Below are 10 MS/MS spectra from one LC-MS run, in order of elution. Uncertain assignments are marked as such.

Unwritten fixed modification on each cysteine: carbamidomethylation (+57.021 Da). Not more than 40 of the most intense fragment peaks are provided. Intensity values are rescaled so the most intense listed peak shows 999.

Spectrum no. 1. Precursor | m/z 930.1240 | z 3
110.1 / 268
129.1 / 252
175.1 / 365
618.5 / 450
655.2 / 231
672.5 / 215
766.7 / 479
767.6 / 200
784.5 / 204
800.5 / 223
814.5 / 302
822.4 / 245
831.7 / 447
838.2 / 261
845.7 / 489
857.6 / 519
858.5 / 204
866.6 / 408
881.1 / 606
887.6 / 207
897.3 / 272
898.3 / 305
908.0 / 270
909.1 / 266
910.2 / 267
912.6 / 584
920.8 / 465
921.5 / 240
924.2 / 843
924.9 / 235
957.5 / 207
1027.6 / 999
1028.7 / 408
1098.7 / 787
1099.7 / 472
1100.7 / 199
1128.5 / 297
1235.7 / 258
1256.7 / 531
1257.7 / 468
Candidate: RQELQEQSEQPQAHAGLGGAGAGPSAGR via the M+1 peak
P(correct): 90%
Competing matches: none
Bond coverage: 11 of 27; Taxon: Toxoplasma gondii; Measured neutral mass: 2787.350 Da (M+1 peak); Residues the ladder does not order: R1-E6, S8-E9, P11-A13, G16-L17, G19-A20, G21-G27
Interpreted peaks:
imm. H 110.1
a1 129.1
y1 175.1
y15++ 618.5
y8 672.5
y18++ 766.7
b6 784.5
y10 800.5
b14++ 845.7
y11 857.6
y11 13C 858.5
b15++ 881.1
b7 912.6
precursor-H2O+++ 924.2
y13 1027.6
y13 13C 1028.7
y14 1098.7
y14 13C 1099.7
b9 1128.5
y15 1235.7
b10 1256.7
b10 13C 1257.7

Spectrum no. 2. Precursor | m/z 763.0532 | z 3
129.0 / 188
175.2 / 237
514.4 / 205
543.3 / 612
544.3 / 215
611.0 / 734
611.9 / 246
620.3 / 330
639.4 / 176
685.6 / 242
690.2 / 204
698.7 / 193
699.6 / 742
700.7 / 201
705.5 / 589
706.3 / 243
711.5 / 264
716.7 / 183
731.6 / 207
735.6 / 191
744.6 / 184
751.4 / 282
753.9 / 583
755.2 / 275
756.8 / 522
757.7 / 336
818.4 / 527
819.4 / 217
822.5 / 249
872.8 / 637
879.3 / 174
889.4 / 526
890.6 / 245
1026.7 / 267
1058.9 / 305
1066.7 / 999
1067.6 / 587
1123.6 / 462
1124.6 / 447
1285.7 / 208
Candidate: AVVQRPTLGSGPPHACDSPSPR via the M+1 peak
P(correct): 90%
Competing matches: none
Bond coverage: 10 of 21; Taxon: Toxoplasma gondii; Measured neutral mass: 2286.138 Da (M+1 peak); Residues the ladder does not order: A1-V2, V3-L8, G9-S10, C16-D17, S18-P21
Interpreted peaks:
y1 175.2
y5 543.3
y5 13C 544.3
y11++ 611.0
y12++ 639.4
b14++ 699.6
y14++ 711.5
precursor-H2O+++ 756.8
y7 818.4
y7 13C 819.4
b17++ 872.8
y8 889.4
y8 13C 890.6
y9 1026.7
y20++ 1058.9
b11 1066.7
b11 13C 1067.6
y10 1123.6

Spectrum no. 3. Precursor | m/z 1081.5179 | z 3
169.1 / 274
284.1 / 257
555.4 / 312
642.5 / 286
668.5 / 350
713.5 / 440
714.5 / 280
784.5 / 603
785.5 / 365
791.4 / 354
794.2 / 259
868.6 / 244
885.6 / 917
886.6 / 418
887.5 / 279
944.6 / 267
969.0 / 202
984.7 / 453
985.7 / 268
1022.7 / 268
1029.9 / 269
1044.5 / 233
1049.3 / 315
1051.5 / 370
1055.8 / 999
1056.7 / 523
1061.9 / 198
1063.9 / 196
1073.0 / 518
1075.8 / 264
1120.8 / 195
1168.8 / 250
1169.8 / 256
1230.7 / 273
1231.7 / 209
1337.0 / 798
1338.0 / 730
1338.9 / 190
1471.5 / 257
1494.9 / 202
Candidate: EATPEGQGENAHAEGGPDGTPAIAVTAASPVSPR via the M+1 peak
P(correct): 90%
Competing matches: none
Bond coverage: 10 of 33; Taxon: Toxoplasma gondii; Measured neutral mass: 3241.532 Da (M+1 peak); Residues the ladder does not order: E1-D18, G19-T20, P21-A22, P30-R34
Interpreted peaks:
y5 555.4
y6 642.5
y7 713.5
y8 784.5
y8 13C 785.5
y9-NH3 868.6
y9 885.6
y9 13C 886.6
b20-H2O++ 944.6
y10 984.7
y10 13C 985.7
y11 1055.8
y11 13C 1056.7
b24-H2O++ 1120.8
y12 1168.8
y14 1337.0
y14 13C 1338.0
y16 1494.9

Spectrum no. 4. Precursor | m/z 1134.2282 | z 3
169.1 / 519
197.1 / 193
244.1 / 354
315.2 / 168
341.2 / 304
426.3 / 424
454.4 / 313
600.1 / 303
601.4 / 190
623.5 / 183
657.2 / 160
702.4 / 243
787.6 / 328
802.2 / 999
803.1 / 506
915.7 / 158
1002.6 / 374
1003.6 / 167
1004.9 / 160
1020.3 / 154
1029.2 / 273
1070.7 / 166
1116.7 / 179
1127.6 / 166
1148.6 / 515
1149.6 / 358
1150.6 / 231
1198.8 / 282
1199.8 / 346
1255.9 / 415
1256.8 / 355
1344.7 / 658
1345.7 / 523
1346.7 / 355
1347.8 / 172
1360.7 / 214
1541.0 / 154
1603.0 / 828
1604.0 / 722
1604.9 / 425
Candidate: KDAQCVTCGQPVPVSGLPSYGPVSQTQTAAAPK via the M+1 peak
P(correct): 98%
Competing matches: none
Bond coverage: 11 of 32; Taxon: Toxoplasma gondii; Measured neutral mass: 3399.663 Da (M+1 peak); Residues the ladder does not order: K1-V6, T7-Q10, P13-V14, S15-L17, P18-Y20, P22-V23, T26-K33
Interpreted peaks:
b2 or y2 244.1
b3 or y3 315.2
b4-NH3 426.3
y12++ 600.1
b11++ 623.5
b6 702.4
y8 787.6
y16++ 802.2
y9 915.7
y10 1002.6
y10 13C 1003.6
b10 1148.6
b10 13C 1149.6
y12 1198.8
b23++ 1199.8
y13 1255.9
y13 13C 1256.8
b12 1344.7
b12 13C 1345.7
b14 1541.0
y16 1603.0
y16 13C 1604.0

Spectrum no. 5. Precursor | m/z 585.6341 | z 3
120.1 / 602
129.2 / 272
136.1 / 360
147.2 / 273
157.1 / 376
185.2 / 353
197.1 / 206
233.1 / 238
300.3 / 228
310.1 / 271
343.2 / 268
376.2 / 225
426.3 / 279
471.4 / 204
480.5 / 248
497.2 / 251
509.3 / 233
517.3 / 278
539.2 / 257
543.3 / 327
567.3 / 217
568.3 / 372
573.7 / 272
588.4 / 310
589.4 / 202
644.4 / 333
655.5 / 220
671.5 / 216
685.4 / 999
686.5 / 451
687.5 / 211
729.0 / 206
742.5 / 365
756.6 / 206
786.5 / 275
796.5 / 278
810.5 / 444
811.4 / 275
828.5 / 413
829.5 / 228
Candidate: KLADDTPSLQPFMYK via the M+1 peak
P(correct): 99%
Competing matches: none
Bond coverage: 9 of 14; Taxon: Toxoplasma gondii; Measured neutral mass: 1753.880 Da (M+1 peak); Residues the ladder does not order: K1-A3, P7-S8, F12-M13
Interpreted peaks:
imm. F 120.1
y1-H2O 129.2
imm. Y 136.1
y1 147.2
b3++ 157.1
y2 310.1
y5++ 343.2
b9++ 471.4
b5 543.3
y4 588.4
b6 644.4
y5 685.4
y5 13C 686.5
b8 828.5
b8 13C 829.5

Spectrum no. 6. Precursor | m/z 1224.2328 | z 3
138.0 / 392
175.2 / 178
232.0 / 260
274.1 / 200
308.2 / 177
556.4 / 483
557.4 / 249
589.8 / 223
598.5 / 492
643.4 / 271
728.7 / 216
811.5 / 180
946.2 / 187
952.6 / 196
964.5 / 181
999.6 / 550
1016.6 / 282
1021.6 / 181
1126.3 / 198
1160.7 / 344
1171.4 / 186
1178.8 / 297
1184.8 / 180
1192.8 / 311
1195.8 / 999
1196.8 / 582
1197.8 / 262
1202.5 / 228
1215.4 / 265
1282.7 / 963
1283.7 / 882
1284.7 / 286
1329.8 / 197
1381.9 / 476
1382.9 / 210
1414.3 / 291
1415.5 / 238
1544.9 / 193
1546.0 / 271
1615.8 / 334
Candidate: FCSGNTLPDRLNDGTM(+15.99)CVAYVSPVNNQSPAGVGR via the M+1 peak
P(correct): 80%
Competing matches: FCSGN(+0.98)TLPDRLNDGTM(+15.99)CVAYVSPVNNQSPAGVGR (5%)
The extra dalton could be deamidation or an isotope peak.
Taxon: Toxoplasma gondii; Measured neutral mass: 3669.677 Da (M+1 peak)
Interpreted peaks (first sequence):
y1 175.2
b2 308.2
y6 556.4
y12++ 598.5
y7 643.4
a9 or y27+++ 964.5
y10 999.6
y12 1195.8
y12 13C 1196.8
y13 1282.7
y13 13C 1283.7
y14 1381.9
y14 13C 1382.9
y15 1544.9
y16 1615.8

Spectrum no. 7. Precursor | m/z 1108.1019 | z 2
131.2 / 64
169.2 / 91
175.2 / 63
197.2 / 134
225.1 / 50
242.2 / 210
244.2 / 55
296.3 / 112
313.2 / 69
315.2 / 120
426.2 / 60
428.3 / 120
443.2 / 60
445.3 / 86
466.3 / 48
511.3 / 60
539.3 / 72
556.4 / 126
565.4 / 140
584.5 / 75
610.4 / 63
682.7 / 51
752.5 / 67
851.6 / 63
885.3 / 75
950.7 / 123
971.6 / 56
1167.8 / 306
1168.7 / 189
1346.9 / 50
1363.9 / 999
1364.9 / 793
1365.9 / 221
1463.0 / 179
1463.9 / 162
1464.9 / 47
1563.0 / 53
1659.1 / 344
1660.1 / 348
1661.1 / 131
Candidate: LQADQPVVPVPVYQDVYKR via the M+1 peak
P(correct): 99%
Competing matches: none
Bond coverage: 11 of 18; Taxon: Toxoplasma gondii; Measured neutral mass: 2214.189 Da (M+1 peak); Residues the ladder does not order: L1-Q2, P6-V7, P9-V10, P11-V12, Y13-D15, Y17-K18
Interpreted peaks:
y1 175.2
b2-NH3 225.1
b2 242.2
b3-NH3 296.3
b3 313.2
b4 428.3
y3 466.3
b5-NH3 539.3
b5 556.4
y4 565.4
y9++ 584.5
y11++ 682.7
b7 752.5
b8 851.6
y7 971.6
y9 1167.8
y9 13C 1168.7
y11-NH3 1346.9
y11 1363.9
y11 13C 1364.9
y12 1463.0
y12 13C 1463.9
y14 1659.1
y14 13C 1660.1

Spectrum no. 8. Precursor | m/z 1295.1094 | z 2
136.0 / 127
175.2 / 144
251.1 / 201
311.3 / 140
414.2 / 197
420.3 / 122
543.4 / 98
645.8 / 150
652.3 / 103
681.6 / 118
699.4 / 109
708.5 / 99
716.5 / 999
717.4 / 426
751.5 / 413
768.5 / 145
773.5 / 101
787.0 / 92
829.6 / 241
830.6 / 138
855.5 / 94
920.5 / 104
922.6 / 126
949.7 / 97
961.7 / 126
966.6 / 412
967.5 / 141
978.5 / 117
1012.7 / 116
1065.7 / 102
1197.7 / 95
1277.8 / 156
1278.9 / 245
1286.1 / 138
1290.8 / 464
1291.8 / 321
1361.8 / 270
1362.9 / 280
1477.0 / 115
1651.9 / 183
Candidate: SYYFETFSSDAPQVHLPQASASR via the M+1 peak
P(correct): 99%
Competing matches: none
Bond coverage: 11 of 22; Taxon: Toxoplasma gondii; Measured neutral mass: 2588.204 Da (M+1 peak); Residues the ladder does not order: S1-Y2, F4-S9, P12-Q13, P17-A19, S20-S22
Interpreted peaks:
imm. Y 136.0
y1 175.2
b2 251.1
b3 414.2
y4 420.3
b4-H2O 543.4
y13++ 681.6
y7-NH3 699.4
y7 716.5
y7 13C 717.4
b6-H2O 773.5
y8 829.6
y8 13C 830.6
b7-H2O 920.5
y9 966.6
y9 13C 967.5
y10 1065.7
y12 1290.8
y12 13C 1291.8
y13 1361.8
y13 13C 1362.9
y14 1477.0

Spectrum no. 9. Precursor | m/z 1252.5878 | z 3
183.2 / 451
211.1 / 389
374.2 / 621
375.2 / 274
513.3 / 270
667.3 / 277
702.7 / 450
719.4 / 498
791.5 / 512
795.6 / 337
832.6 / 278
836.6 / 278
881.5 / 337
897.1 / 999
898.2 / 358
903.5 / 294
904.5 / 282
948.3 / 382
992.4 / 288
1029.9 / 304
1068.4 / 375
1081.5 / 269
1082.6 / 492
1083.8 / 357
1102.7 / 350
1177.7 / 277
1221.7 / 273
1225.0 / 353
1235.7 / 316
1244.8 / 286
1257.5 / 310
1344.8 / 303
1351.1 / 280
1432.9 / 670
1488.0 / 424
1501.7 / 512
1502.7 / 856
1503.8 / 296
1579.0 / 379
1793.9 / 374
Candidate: LLPLYYQGTQEGVEGIVTPGHPCYSLSACCMPR via the M+2 peak
P(correct): 45%
Competing matches: LLPLYYQGTQ(+0.98)EGVEGIVTPGHPCYSLSACCMPR via the M+1 peak (30%); LLPLYYQ(+0.98)GTQEGVEGIVTPGHPCYSLSACCMPR via the M+1 peak (10%)
The extra dalton could be deamidation or an isotope peak.
Taxon: Toxoplasma gondii; Measured neutral mass: 3754.742 Da (M+2 peak)
Interpreted peaks (first sequence):
y18+++ or y11++ 702.7
y7 or b16++ 881.5
y15++ 897.1
b19++ 1029.9
y9 1081.5
b10 1177.7
y22++ 1225.0
y10 1244.8
y12 1501.7

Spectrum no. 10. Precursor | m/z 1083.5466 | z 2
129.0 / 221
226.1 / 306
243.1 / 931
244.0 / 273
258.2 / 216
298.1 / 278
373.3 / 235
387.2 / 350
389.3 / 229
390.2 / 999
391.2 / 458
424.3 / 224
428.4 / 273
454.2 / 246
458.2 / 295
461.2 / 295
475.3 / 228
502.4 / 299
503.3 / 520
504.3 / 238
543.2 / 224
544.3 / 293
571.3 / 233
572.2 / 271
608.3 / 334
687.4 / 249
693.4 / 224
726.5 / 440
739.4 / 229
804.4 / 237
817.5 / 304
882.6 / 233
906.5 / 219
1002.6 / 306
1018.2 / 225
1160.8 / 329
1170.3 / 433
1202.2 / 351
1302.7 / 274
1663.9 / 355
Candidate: NQFILTFGELDAAQDNIQK via the M+1 peak
P(correct): 50%
Competing matches: NQFILTFGELDAAQ(+0.98)DNIQK (30%)
The extra dalton could be deamidation or an isotope peak.
Measured neutral mass: 2165.079 Da (M+1 peak)
Interpreted peaks (first sequence):
b2-NH3 226.1
b2 243.1
y2-NH3 258.2
b3-NH3 373.3
b3 390.2
a4 475.3
y4 502.4
b4 503.3
b4 13C 504.3
y9 1002.6
b15 1663.9

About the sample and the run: Species of origin: Toxoplasma gondii. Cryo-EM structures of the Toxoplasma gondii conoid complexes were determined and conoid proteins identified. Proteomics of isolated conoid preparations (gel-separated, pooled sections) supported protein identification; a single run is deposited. Digestion protease: trypsin. Acquired on Orbitrap Eclipse. Fragment masses are of low resolution, good to about 0.5 m/z.